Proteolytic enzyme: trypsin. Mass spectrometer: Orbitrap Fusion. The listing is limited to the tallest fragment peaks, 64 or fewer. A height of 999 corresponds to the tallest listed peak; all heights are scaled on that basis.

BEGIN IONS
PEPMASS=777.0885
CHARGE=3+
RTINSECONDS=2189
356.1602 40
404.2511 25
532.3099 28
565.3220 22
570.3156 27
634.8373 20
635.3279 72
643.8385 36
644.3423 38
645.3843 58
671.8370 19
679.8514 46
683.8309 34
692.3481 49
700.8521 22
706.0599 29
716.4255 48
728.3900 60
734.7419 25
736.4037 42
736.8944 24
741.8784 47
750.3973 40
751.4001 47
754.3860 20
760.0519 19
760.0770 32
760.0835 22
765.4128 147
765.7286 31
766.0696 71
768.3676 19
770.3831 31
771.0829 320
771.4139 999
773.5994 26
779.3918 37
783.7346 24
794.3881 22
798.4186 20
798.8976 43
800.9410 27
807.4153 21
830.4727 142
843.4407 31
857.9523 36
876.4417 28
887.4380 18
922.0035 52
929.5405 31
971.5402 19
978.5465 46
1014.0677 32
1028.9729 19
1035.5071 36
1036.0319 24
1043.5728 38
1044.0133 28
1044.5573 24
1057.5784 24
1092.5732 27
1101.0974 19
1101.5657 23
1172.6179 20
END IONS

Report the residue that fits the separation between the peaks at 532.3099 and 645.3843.
Observed 113.0744, residue mass 113.0841, matched to leucine or isoleucine (L/I).

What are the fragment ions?
  404.2511 y4
  532.3099 y5 +Q
  645.3843 y6 +L
  716.4255 y7 +A
  830.4727 y8 +N
  929.5405 y9 +V
  1043.5728 y10 +N
  1172.6179 y11 +E
  679.8514 y12(2+) +W
  736.4037 y13(2+) +L
  857.9523 y15(2+) +DK
  922.0035 y16(2+) +K
  978.5465 y17(2+) +I
  1014.0677 y18(2+) +A
  1057.5784 y19(2+) +S
  1101.0974 y20(2+) +S
  971.5402 b9
  643.8385 b11(2+) +WE
  700.8521 b12(2+) +N
  750.3973 b13(2+) +V
  807.4153 b14(2+) +N
  1092.5732 y20-NH3(2+)
  356.1602 b4-H2O
  570.3156 b10-H2O(2+)
  634.8373 b11-H2O(2+)
  635.3279 b11-NH3(2+)
  692.3481 b12-NH3(2+)
  741.8784 b13-NH3(2+)
  798.4186 b14-H2O(2+)
  798.8976 b14-NH3(2+)
  771.0829 p-H2O(3+)
  771.4139 p-NH3(3+)
  644.3423 b11(2+) iso1

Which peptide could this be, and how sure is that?
* QSSAIKDKLWENVNALQSGLK	99%

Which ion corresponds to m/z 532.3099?
The signal at m/z 532.3099 is annotated y5: the last 5 residues (QSGLK), charge 1+.

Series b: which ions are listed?
b9, b11, b12, b13 and b14.

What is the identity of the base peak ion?
Peak m/z 771.4139 -> p-NH3(3+): the whole peptide after loss of ammonia.

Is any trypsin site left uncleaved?
The enzyme failed to cut after K6 and K8, giving a count of 2.